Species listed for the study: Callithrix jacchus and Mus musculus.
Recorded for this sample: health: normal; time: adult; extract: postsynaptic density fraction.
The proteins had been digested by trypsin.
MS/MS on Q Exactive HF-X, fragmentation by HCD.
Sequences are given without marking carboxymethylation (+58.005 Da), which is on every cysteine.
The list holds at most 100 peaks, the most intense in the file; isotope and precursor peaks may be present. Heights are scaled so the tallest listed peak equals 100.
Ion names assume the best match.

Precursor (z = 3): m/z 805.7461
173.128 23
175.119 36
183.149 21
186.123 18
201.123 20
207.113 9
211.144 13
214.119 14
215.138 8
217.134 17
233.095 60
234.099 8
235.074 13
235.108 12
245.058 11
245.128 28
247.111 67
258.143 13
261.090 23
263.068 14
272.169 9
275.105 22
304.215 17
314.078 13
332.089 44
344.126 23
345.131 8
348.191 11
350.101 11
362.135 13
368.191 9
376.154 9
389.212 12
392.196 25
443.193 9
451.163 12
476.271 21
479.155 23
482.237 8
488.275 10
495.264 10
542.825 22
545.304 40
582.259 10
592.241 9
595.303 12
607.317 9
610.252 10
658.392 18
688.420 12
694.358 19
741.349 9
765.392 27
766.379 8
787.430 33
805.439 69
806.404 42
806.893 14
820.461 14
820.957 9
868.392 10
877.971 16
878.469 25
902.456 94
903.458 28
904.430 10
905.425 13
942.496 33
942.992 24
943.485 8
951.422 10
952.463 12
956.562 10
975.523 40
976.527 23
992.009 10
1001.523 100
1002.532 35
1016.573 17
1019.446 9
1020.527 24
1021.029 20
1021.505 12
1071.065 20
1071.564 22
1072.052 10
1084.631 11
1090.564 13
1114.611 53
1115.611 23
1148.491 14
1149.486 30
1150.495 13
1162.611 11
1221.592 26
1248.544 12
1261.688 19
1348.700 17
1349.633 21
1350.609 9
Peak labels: 175.119 [y1], 1084.631 [y9], 542.825 [y9++], 820.461 [y14++], 877.971 [y15++], 942.496 [y16++], 992.009 [y17++], 1020.527 [y18++], 1071.065 [y19++], 275.105 [b2], 376.154 [b3], 186.123 [y3-H2O++], 247.111 [a2], 820.957 [y14++ 13C], 878.469 [y15++ 13C], 942.992 [y16++ 13C], 943.485 [y16++ 13C2], 1021.029 [y18++ 13C], 1071.564 [y19++ 13C]
Peptide call: CLTGVEDQLQADVRPTLETLR, fairly high
Modified residues: only the fixed ones
Formula: C101H171N29O37S
Monoisotopic mass: 2414.2111 Da
Precursor error: +2.2 ppm
Matched intensity: 20%
Cleavages seen: 8 of 20
Cleavage: one end was not made by the enzyme